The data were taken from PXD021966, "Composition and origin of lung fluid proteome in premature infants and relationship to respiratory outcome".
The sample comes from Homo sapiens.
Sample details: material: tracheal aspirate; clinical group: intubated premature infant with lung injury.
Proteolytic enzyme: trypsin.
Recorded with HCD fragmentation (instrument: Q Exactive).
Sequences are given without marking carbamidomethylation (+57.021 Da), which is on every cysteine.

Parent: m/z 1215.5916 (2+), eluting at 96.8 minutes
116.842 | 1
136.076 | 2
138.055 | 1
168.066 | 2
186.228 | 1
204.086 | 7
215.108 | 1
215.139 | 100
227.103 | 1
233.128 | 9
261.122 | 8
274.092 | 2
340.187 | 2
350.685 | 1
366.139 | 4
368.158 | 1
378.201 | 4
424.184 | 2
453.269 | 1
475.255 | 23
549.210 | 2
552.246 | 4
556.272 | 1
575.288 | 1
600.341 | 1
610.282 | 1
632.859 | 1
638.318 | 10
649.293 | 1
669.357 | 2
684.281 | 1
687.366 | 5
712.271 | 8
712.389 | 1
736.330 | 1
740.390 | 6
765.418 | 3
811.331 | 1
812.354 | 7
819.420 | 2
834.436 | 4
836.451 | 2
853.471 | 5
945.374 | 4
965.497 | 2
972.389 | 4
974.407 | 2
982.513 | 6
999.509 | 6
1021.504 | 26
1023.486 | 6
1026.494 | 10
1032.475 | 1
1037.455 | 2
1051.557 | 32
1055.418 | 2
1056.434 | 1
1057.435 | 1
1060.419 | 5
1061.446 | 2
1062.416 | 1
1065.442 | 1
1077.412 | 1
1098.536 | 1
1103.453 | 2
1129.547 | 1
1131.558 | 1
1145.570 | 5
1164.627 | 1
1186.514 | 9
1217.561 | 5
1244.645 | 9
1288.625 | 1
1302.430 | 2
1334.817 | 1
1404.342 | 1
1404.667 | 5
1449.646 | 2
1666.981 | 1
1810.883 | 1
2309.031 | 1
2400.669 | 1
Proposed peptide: LLQEGQALEYVCPSGFYPYPV
Probability correct: 0.99
Alternatives: -
Modified residues: only the fixed ones
Formula: C114H164N24O33S
Monoisotopic mass: 2429.1613 Da
Precursor mass error: +3.0 ppm
Explained intensity: 54%
Taxon: Homo sapiens
Fragment matches:
215.139: y2
475.255: y4
1026.494: y9
638.318: y5
1186.514: y10
233.128: int(YP-CO)
1244.645: b11
261.122: int(YP)
982.513: b9
740.390: b7
1145.570: b10
853.471: b8
1404.667: b12
378.201: y3
552.246: int(PSGFY)
136.076: imm Y
424.184: int(YPY)
836.451: b8-NH3
965.497: b9-NH3
669.357: b6
649.293: int(PSGFYP)
368.158: int(GFY)